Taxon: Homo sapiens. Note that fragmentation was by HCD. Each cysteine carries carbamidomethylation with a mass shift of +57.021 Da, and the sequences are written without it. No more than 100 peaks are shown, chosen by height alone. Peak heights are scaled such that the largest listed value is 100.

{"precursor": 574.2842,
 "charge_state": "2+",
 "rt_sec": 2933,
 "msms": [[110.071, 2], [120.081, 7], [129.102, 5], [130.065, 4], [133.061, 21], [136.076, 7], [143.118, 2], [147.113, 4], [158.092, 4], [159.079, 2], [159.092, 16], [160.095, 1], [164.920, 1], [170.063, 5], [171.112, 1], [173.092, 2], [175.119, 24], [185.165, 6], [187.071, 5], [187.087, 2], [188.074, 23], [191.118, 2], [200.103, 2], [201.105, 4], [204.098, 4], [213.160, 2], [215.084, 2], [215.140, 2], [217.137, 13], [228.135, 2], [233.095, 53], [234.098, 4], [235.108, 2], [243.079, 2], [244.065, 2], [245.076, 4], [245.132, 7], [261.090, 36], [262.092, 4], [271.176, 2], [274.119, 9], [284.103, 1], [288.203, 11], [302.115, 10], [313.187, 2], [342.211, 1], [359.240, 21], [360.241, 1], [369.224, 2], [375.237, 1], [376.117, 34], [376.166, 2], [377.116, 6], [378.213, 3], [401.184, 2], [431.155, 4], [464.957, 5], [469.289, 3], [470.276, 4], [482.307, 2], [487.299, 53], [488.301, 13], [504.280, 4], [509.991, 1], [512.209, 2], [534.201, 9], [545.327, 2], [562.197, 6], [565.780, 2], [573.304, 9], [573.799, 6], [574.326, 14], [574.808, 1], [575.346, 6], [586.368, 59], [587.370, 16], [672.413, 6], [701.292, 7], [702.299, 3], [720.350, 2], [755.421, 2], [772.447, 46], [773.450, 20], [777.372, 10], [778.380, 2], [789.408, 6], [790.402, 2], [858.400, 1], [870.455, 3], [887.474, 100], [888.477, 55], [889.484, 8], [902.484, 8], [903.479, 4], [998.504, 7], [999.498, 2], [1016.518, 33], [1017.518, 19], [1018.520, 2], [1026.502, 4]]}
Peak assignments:
158.092,y1-NH3
159.092,W immonium
160.095,W immonium isotope
175.119,y1
200.103,internal QA
228.135,internal VQ
233.095,a2
234.098,a2 isotope
243.079,b2-H2O
245.076,internal ED
261.090,b2
262.092,b2 isotope
271.176,y2-NH3
274.119,internal DW-CO
288.203,y2
302.115,internal DW
313.187,internal QAI
342.211,y3-NH3
359.240,y3
360.241,y3 isotope
376.117,b3
378.213,y6-NH3++
401.184,internal DWV
431.155,internal EDW
469.289,y4-H2O
470.276,y4-NH3
487.299,y4
488.301,y4 isotope
534.201,a4
562.197,b4
586.368,y5
587.370,y5 isotope
755.421,y6-NH3
772.447,y6
773.450,y6 isotope
870.455,y7-NH3
887.474,y7
888.477,y7 isotope
889.484,y7 2nd isotope
998.504,y8-H2O
1016.518,y8
1017.518,y8 isotope
1018.520,y8 2nd isotope
Top candidate: MEDWVQAIR - 99%
Formula: C50H78N14O15S | Monoisotopic mass: 1146.5492 Da | Precursor error: +4.1 ppm | Matched intensity: 73% | Species: Homo sapiens | Precursor neutral mass: 1146.554 Da | Residues the ladder does not order: none